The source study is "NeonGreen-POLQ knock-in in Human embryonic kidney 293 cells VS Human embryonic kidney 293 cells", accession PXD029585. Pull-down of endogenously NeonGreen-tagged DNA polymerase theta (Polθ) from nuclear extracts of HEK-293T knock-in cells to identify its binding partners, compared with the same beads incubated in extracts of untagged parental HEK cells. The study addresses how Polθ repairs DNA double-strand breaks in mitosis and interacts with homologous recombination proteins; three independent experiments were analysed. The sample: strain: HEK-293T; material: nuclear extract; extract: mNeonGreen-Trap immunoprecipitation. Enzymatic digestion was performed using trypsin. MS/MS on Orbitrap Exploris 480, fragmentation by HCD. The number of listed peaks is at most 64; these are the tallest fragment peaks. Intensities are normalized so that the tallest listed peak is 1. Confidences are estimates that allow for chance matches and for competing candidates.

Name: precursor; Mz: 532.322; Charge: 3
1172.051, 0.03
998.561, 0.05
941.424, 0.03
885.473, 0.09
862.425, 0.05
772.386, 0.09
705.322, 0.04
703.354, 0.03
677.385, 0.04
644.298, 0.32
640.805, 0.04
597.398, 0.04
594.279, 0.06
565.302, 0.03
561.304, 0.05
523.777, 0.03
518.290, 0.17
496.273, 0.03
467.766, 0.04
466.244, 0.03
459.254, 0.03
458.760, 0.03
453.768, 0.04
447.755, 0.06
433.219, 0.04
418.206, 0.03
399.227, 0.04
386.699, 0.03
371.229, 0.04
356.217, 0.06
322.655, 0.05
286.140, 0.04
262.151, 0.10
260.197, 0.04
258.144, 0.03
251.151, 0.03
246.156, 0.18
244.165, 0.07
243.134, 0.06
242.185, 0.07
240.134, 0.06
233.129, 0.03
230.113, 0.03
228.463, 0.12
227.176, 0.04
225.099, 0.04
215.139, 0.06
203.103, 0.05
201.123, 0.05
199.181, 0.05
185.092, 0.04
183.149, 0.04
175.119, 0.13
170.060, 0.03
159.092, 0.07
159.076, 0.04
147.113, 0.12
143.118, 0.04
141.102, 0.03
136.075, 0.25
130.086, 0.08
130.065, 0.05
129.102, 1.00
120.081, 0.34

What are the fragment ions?
ion	m/z
y1	175.12
y2	246.16
y4	418.21
y6	644.30
y6++	322.66
y7	772.39
y7++	386.70
y8	885.47
y9	998.56
y12++	677.39
b2	242.19
b3	371.23
b5	597.40
internal EII	356.22

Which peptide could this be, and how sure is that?
IKEIILLKPEGDAR
Match confidence: almost certain
Alternative assignments: n/a

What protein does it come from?
Nesprin-2 (SYNE2, Q8WXH0), residues 2083 to 2096.

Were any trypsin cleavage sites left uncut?
1, C-terminal to K2.

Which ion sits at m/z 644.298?
The peak at m/z 644.298 is y6: the last 6 residues (PEGDAR), charge 1+.